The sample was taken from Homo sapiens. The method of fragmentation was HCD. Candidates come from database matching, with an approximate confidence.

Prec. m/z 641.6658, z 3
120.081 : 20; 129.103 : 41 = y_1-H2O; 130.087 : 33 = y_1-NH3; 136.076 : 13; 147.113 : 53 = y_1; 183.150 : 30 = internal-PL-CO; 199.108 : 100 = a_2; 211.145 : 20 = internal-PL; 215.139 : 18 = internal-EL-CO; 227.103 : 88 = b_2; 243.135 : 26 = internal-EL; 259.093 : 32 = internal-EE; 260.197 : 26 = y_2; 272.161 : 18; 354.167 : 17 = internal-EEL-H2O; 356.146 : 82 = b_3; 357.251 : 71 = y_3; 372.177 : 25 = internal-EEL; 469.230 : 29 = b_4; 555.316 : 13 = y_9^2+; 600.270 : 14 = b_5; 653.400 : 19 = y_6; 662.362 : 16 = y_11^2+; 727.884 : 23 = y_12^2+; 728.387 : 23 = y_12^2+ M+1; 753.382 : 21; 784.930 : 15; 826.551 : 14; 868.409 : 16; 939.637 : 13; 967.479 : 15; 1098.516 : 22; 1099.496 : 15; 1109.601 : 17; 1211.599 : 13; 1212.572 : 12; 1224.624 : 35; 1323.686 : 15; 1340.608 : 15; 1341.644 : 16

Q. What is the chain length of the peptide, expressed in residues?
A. The peptide has 16 residues.

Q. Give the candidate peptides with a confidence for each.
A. PEELMVDNWRPAQPLK (0.99)

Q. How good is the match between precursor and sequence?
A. Taking 641.6646 as the calculated m/z, the error equals +1.8 ppm.